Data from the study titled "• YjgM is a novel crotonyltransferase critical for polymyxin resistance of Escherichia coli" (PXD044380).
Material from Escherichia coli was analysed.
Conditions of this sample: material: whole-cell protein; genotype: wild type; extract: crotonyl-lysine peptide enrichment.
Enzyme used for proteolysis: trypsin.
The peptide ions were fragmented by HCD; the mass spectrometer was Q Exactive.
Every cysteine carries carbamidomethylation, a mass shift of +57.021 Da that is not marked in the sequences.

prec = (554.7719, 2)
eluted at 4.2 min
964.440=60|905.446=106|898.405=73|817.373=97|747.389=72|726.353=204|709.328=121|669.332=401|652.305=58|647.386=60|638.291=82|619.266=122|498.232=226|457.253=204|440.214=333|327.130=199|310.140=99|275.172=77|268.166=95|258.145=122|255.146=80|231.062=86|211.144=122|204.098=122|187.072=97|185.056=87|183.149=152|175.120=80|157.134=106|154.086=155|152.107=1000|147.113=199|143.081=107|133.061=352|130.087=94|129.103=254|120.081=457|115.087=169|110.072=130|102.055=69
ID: ASDLHNAK[Crotonyl]AN
ID confidence: low
Assignments:
110.072	imm H
133.061	y1
187.072	y2-NH3
204.098	y2
638.291	b6
709.328	b7
905.446	b8